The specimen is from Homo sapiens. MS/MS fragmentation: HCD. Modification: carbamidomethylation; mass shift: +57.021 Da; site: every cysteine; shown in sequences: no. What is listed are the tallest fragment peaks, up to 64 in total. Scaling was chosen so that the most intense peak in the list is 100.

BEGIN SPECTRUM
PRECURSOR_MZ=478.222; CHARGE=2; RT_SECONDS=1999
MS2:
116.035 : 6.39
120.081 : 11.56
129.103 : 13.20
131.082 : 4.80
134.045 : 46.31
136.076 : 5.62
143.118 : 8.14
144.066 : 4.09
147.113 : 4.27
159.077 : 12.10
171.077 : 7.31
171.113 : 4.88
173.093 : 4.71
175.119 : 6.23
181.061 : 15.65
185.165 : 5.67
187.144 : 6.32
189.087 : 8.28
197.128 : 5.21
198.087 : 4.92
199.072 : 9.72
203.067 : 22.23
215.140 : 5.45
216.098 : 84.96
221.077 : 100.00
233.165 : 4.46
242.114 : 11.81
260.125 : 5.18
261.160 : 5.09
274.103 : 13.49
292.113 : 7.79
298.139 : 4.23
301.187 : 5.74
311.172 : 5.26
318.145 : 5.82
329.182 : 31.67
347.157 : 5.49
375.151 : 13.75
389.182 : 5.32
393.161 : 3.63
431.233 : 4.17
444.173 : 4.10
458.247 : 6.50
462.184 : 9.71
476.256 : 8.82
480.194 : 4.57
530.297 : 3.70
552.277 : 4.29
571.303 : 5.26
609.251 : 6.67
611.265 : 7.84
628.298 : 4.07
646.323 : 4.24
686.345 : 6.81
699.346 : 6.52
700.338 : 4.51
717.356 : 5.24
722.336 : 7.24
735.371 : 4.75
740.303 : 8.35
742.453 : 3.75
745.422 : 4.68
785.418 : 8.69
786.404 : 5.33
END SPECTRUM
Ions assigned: {"134.045": "y1 +D", "221.077": "y2 +S", "292.113": "y3 +A", "393.161": "y4 +T", "480.194": "y5 +S", "216.098": "b2 +SQ", "329.182": "b3 +I", "735.371": "b7", "116.035": "y1-H2O", "203.067": "y2-H2O", "274.103": "y3-H2O", "375.151": "y4-H2O", "462.184": "y5-H2O", "609.251": "y6-H2O", "722.336": "y7-H2O", "198.087": "b2-H2O", "199.072": "b2-NH3", "311.172": "b3-H2O", "646.323": "b6-H2O", "717.356": "b7-H2O", "301.187": "a3", "131.082": "int(AS-CO)", "159.077": "int(AS)", "171.077": "int(ST-H2O)", "173.093": "int(TA)", "189.087": "int(ST)", "233.165": "int(IF-CO)", "242.114": "int(STA-H2O)", "260.125": "int(STA)", "261.160": "int(IF)", "347.157": "int(STAS)", "120.081": "immonium F"}
Proposed sequence: SQIFSTASD, probability 99%
Monoisotopic mass: 954.4294 Da
Explained intensity: 71%
Cleavages seen: 7 of 8
Taxon: Homo sapiens
Precursor neutral mass: 954.429 Da
Residues whose order the peaks leave open: S1-Q2